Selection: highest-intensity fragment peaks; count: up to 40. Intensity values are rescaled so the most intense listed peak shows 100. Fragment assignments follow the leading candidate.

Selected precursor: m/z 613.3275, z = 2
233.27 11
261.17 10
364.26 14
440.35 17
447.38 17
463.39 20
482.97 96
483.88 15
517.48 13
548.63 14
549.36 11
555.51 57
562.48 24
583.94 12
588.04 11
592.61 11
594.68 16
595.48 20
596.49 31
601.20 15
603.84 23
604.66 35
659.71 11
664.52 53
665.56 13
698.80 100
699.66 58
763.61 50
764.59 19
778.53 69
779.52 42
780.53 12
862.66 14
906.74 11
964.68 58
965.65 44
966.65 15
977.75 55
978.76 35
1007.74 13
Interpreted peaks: b3 = 364.26 | b4 = 463.39 | y4 = 517.48 | b5 = 562.48 | prec-H2O++ = 604.66 | y5 = 664.52 | y5 iso1 = 665.56 | y6 = 763.61 | y6 iso1 = 764.59 | y7 = 862.66 | b8 = 966.65 | y8 = 977.75 | y8 iso1 = 978.76
Match: TFDVVFEQLK (confidence 0.99)
Elemental formula: C58H88N12O17; Monoisotopic mass: 1224.6390 Da; Precursor error: +1.1 ppm; Matched intensity: 31%; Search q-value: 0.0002; Observed mass: 1224.640 Da

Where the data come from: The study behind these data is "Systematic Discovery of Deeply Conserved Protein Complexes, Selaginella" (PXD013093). Derived from Selaginella moellendorffii. The sample: run type: fraction series; material: green tissue; extract: native protein extract, size exclusion chromatography; fraction: SEC fraction 04. The protease used was trypsin. The data come from Orbitrap Fusion Lumos. Low-resolution MS/MS; allow 0.5 m/z on fragment masses.